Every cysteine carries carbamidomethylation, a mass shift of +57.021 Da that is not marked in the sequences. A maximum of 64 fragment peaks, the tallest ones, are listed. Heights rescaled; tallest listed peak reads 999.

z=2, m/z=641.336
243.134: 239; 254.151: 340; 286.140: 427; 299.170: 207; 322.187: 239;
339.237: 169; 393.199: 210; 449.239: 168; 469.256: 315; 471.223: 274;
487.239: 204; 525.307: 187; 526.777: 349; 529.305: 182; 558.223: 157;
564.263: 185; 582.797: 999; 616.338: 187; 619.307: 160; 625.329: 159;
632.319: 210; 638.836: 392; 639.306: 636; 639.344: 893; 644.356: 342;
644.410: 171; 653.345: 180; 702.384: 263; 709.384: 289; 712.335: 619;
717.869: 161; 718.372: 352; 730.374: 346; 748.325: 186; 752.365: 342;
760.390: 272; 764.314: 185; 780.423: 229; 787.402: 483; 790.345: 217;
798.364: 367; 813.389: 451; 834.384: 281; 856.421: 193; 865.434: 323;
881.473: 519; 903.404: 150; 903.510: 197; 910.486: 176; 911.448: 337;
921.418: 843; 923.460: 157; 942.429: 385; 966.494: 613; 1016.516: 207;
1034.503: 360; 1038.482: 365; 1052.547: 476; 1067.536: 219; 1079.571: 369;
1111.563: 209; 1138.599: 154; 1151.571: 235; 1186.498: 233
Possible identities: {"GITETAFNSLTK": 0.99}
Modifications: none; Monoisotopic mass: 1280.6612 Da; Explained intensity: 18%; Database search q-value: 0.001; Observed mass: 1280.657 Da; Order not shown by the fragments: G1-I2, T3-E4, F7-N8, T11-K12
Peak annotations: b3-H2O+ (254.151), precursor-H2O++ (632.319), y6+ (709.384), y7+ (780.423), b8+ (834.384), y8+ (881.473), b9-H2O+ (903.404), b9+ (921.418), b10-H2O+ (1016.516), b10+ (1034.503), y10+ (1111.563)
Probably mixed in: NALYAVHLDYGSSPVGTR [z=3] - b3+ (299.170), y5+ (529.305), y6+ (616.338), y8+ (760.390), y10+ (1038.482)

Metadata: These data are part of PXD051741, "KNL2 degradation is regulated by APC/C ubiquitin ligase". The analysed material came from Arabidopsis thaliana. Experimental condition: extract: IgG bead affinity purification, in-gel tryptic digest. Digested with trypsin. Run on maXis.